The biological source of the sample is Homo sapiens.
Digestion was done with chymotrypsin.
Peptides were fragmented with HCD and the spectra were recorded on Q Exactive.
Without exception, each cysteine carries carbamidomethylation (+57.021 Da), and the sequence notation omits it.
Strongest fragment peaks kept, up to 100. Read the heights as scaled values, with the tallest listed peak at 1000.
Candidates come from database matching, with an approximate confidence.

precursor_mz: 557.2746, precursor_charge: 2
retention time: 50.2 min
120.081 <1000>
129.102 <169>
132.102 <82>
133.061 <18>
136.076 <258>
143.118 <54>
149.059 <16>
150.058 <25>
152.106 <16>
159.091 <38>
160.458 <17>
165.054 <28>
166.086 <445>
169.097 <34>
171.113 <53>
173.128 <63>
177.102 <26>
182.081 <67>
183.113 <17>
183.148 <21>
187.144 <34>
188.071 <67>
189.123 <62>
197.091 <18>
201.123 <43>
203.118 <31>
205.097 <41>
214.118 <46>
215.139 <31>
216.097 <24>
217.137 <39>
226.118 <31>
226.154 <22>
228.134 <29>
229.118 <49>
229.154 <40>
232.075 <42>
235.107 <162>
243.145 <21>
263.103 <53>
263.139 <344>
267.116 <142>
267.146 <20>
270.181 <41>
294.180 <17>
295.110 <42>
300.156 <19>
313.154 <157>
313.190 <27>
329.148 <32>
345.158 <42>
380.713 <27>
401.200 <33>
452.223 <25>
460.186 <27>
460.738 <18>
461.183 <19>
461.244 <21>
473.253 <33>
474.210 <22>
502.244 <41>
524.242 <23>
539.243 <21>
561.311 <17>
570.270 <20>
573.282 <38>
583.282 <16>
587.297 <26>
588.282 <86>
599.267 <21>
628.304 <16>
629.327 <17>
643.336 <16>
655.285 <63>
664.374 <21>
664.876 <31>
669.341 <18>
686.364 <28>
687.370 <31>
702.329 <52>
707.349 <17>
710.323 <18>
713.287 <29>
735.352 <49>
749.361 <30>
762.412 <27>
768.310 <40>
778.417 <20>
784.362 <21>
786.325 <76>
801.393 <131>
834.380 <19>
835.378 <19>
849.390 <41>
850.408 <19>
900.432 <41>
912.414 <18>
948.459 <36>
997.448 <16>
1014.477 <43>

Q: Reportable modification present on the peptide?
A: Modifications to report: none.

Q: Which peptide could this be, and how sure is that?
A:
- VNKCALDFF (prob. 99%)

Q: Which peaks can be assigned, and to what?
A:
  120.081 imm F
  166.086 y1
  197.091 b2-NH3
  214.118 b2
  300.156 int(ALD)
  313.154 y2
  345.158 int(CAL)
  401.200 b7^2
  460.186 int(CALD)
  473.253 int(KCAL)
  474.210 int(NKCA)
  502.244 b4
  573.282 b5
  669.341 b6-NH3
  686.364 b6
  784.362 b7-NH3
  801.393 b7
  900.432 y7
  948.459 b8
  997.448 y8-NH3
  1014.477 y8